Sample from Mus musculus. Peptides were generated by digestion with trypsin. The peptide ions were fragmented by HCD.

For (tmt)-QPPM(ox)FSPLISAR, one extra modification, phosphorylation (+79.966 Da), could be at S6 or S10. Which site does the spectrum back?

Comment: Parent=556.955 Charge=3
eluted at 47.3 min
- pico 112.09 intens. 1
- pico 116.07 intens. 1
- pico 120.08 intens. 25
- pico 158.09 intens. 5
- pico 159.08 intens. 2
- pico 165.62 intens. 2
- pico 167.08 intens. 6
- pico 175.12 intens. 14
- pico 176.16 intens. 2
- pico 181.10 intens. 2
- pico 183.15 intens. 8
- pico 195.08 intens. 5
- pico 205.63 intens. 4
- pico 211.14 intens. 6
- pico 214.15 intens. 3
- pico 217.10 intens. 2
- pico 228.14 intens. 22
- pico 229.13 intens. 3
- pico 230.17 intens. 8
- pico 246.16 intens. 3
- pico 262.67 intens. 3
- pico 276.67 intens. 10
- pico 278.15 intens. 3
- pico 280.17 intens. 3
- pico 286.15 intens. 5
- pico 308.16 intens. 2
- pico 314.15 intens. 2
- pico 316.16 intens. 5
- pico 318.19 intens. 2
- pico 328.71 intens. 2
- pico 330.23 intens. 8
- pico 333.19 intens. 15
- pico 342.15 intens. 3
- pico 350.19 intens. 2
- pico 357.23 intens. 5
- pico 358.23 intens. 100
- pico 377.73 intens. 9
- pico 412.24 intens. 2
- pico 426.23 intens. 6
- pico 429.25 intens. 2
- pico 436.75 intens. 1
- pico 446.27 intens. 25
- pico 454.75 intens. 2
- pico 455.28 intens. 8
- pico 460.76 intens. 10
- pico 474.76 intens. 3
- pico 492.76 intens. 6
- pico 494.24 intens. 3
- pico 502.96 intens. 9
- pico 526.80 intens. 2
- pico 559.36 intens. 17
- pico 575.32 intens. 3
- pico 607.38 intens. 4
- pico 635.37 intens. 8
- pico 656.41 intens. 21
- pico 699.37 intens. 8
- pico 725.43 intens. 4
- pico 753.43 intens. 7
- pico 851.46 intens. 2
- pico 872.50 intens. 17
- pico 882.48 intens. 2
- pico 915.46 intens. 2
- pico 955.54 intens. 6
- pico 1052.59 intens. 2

Checked against y4 at 446.27, y5 at 559.36 and y6 at 656.41: S6 fits, no fit for S10. site: S6 | peptide: (tmt)-QPPM(ox)FS(ph)PLISAR.

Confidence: confident
Peak annotations:
ion	m/z
imm(R-17)	112.09
imm(F)	120.08
y1-17	158.09
internal SA	159.08
y1	175.12
internal PL-28	183.15
internal PL	211.14
y2-18	228.14
y2-17	229.13
cleaved tag	230.17
y2	246.16
y3-17	316.16
y6(2+)	328.71
a1	330.23
y3	333.19
internal PPM(ox)	342.15
b1	358.23
y4-17	429.25
y8-98(2+)	436.75
y4	446.27
b2	455.28
y5	559.36
b4-64	635.37
y6	656.41
b4	699.37
y7-98	725.43
y8-98	872.50
b6-98	915.46